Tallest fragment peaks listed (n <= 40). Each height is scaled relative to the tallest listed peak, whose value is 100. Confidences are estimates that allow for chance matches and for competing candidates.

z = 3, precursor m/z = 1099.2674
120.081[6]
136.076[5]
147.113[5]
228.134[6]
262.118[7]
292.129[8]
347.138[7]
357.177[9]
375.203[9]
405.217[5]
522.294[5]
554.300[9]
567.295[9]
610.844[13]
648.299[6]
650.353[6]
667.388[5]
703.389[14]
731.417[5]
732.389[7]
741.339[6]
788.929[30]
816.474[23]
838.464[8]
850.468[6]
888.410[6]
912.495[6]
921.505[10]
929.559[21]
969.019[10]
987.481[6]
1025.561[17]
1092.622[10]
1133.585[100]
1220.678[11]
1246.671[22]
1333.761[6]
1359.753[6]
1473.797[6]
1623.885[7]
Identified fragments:
y1	147.11
y4	522.29
y5	650.35
y7	850.47
y8	921.51
y10	1133.59
y10++	567.30
y11	1246.67
y12	1359.75
y13	1473.80
b6	703.39
b7	816.47
b8	929.56
b9	1092.62
b10	1220.68
b10++	610.84
b11	1333.76
b11++	667.39
b12++	731.42
b13++	788.93
b14++	838.46
b16++	969.02
b17++	1025.56
int(IN)	228.13
int(FN)	262.12
int(YQ)	292.13
int(LQD)	357.18
int(FNL)	375.20
imm. F	120.08
imm. Y	136.08
Proposed peptides:
1) LPINHQIIYQLQDVFNLLPDASLQEFVK	0.99
Modifications: none | Monoisotopic mass: 3294.7652 Da | Cleavages seen: 18 of 27 | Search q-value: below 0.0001 | Protein: 26S proteasome non-ATPase regulatory subunit 7 (Psmd7, P26516) | Protein's organism: Mus musculus | Precursor neutral mass: 3294.780 Da | Order taken from the database: L1-Q6, P19-D20, S22-L23, E25-V27

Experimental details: The material is from Mus musculus. The sample: strain: C57BL/10J; extract: SDS lysate, MED FASP LysC and trypsin digest. The digesting enzyme was trypsin. Mass spectrometer: Q Exactive HF. Fragmentation method: HCD.